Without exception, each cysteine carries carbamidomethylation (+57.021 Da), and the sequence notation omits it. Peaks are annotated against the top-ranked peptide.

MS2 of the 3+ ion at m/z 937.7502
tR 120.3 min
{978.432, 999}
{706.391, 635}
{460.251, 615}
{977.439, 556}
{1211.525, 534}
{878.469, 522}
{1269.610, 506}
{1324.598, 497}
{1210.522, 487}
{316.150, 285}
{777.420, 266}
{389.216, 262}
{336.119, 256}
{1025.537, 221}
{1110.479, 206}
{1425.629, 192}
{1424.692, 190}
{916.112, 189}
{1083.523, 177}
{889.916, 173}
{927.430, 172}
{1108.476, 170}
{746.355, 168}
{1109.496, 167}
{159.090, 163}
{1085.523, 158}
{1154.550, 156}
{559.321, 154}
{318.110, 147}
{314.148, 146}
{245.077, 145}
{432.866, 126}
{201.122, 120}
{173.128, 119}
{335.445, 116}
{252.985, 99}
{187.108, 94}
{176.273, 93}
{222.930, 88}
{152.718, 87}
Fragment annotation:
389.216 → y4+
460.251 → y5+ +A
559.321 → y6+ +V
706.391 → y7+ +F
777.420 → y8+ +A
878.469 → y9+ +T
1025.537 → y10+ +F
1269.610 → y12+ +DE
201.122 → b2+ +IS
316.150 → b3+ +D
173.128 → a2+
314.148 → internal AGNA
159.090 → Imm-W
Possible peptides: {"ISDMSWAHNQEQDDEFTAFVAGNAK": "90%"}
Mods: none
Molecular formula: C121H175N33O43S
Precursor error: +1.6 ppm
Explained intensity: 38%
Backbone bonds with an ion: 10 of 24
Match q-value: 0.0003
From protein: Putative secreted protein (Bd0323, Q6MQX9)
Protein positions: 42-66
Taxon: Bdellovibrio bacteriovorus
Observed mass: 2810.229 Da

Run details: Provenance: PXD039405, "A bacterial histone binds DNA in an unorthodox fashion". Recorded for this sample: organism: Bdellovibrio bacteriovorus; material: cells; extract: whole cell extract; method: Q Exactive, HCD, 120 min gradient. Proteolytic enzyme: trypsin. Fragmented using HCD.